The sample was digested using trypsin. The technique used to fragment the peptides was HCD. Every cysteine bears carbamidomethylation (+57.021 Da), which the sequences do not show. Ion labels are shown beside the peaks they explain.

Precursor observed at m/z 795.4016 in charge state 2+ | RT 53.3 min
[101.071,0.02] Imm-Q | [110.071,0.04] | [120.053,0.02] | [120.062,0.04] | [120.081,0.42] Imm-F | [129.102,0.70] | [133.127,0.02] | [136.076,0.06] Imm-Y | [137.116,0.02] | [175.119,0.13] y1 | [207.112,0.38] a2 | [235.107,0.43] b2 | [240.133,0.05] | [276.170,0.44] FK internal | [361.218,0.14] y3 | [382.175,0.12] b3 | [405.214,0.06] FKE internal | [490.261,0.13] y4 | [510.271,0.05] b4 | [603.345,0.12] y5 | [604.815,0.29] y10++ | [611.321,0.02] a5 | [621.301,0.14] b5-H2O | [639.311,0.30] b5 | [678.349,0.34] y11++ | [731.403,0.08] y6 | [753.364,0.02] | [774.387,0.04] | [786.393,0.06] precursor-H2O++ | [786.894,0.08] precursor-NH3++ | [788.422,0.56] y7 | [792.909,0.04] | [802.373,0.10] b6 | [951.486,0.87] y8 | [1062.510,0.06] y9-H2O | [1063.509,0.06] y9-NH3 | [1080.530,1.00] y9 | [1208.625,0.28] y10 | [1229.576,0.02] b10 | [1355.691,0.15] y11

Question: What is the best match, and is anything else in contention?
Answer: SFFKEYGQIESVR
Estimated probability: 99%
Other candidates: none

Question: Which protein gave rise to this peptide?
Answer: RNA-binding protein 34 (RBM34, P42696), residues 203 to 215.